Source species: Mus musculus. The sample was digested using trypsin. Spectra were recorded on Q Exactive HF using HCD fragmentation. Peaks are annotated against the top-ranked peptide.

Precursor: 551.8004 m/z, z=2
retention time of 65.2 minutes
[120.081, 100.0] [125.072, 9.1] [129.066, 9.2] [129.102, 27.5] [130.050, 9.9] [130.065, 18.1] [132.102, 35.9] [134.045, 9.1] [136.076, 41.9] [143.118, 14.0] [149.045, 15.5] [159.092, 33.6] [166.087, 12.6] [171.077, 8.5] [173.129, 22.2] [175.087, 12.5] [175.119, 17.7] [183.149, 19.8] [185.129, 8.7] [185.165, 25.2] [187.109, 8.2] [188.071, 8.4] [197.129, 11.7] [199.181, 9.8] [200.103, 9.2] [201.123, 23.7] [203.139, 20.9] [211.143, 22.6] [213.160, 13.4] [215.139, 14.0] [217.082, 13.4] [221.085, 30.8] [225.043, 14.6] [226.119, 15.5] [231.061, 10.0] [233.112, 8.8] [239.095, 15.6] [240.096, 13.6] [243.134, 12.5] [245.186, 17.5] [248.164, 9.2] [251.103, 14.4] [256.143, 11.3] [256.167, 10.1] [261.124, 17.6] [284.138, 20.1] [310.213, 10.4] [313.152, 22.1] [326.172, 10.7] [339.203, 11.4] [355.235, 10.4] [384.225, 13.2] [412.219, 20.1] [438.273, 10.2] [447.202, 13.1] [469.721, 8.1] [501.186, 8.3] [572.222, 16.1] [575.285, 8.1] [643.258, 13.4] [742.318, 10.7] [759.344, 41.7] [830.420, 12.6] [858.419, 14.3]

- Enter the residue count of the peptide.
  9 residues long.

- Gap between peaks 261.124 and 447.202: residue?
  They sit 186.078 apart, and that matches tryptophan (W) (residue mass 186.079).

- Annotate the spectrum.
  y1 +L at 132.102, y2 +L at 245.186, b2 +YP at 261.124, b3 +W at 447.202, b6 +PTN at 759.344, b7 +V at 858.419, b6-NH3 at 742.318, a7 at 830.420, int PTN at 313.152, int PTNV at 412.219, imm Y at 136.076, imm W at 159.092

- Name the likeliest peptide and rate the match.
  YPWPTNVLL (confidence 98%)

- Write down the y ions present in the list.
  y1 and y2.

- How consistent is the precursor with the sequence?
  Calculation gives m/z 551.8002, hence an error of +0.3 ppm.